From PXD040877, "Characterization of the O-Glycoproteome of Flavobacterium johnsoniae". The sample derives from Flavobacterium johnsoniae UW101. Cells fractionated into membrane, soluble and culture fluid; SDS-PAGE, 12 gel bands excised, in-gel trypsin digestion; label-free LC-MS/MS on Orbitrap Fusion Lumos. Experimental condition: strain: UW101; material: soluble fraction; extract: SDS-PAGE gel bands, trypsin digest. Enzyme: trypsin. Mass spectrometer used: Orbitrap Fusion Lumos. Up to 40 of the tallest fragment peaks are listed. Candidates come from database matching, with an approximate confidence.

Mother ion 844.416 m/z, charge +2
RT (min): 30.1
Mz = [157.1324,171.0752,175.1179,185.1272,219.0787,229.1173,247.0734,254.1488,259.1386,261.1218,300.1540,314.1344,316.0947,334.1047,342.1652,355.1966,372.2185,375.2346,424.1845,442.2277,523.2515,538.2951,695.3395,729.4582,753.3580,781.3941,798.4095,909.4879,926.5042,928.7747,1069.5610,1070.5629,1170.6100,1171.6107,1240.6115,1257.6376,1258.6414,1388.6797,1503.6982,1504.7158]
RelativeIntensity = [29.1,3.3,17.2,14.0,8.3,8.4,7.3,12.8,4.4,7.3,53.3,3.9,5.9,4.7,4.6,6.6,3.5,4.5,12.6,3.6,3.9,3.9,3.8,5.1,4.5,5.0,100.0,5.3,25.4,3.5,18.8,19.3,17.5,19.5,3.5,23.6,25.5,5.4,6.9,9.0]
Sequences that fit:
* ALDMSTE[Methyl]KPYYVTR (90%)
Modified residues: methylation on E7; Calculated mass: 1686.8287 Da; Bond coverage: 10 of 13; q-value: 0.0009; From protein: DUF2911 domain-containing protein (Fjoh_2778, A5FG64); Location: 220-233; Taxon: Flavobacterium johnsoniae; Order not shown by the fragments: A1-L2, P9-Y10, V12-T13
Labelled peaks:
- 157.13: a2
- 175.12: y1
- 185.13: b2
- 219.08: internal-MS
- 229.12: internal-LD
- 247.07: internal-DM
- 259.14: y2-NH3
- 261.12: internal-PY
- 300.15: b3
- 316.09: internal-DMS-H2O
- 334.10: internal-DMS
- 375.23: y3
- 424.18: internal-PYY
- 523.25: internal-PYYV
- 538.30: y4
- 798.41: y6
- 926.50: y7
- 1069.56: y8
- 1070.56: y8 iso1
- 1170.61: y9
- 1171.61: y9 iso1
- 1240.61: y10-NH3
- 1257.64: y10
- 1258.64: y10 iso1
- 1388.68: y11
- 1503.70: y12